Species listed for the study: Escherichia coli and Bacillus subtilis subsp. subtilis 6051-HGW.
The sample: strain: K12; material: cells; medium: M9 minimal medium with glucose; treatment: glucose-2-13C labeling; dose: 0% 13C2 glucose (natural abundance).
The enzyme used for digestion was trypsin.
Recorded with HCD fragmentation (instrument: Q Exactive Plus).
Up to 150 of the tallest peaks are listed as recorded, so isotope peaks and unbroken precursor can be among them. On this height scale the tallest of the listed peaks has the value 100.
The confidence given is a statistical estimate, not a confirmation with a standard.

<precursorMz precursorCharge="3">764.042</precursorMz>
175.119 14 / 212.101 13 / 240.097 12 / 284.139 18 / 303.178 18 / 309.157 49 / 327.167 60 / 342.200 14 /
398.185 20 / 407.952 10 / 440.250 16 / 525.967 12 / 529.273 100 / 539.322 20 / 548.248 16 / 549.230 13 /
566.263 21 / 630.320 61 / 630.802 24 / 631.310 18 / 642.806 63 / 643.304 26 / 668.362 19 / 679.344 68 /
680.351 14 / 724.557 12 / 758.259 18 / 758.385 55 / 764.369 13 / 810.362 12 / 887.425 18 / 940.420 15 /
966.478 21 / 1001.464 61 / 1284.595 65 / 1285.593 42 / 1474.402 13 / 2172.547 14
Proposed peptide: (pyro)-QQPTQLVEVPWNEQTPEQR
Confidence: 99%
Elemental formula: C100H152N28O34
Calculated monoisotopic mass: 2289.1026 Da
Share of listed intensity explained: 83%
From protein: Cell division protein FtsN (ftsN, P29131)
Observed mass: 2289.104 Da
What each peak is:
* 175.12 = y1
* 303.18 = y2
* 529.27 = y4
* 630.32 = y5
* 758.39 = y6
* 887.43 = y7
* 1001.46 = y8
* 1284.60 = y10
* 642.81 = y10^2
* 240.10 = b2
* 566.26 = b5
* 679.34 = b6
* 548.25 = b5-H2O
* 549.23 = b5-NH3
* 212.10 = a2
* 309.16 = a3
* 284.14 = int(PW)
* 327.17 = int(QPT)
* 342.20 = int(LVE)
* 398.19 = int(PWN)
* 440.25 = int(PTQL)
* 539.32 = int(PTQLV)
* 668.36 = int(PTQLVE)
* 643.30 = y10^2 isotope
* 680.35 = b6 isotope
* 1285.59 = y10 isotope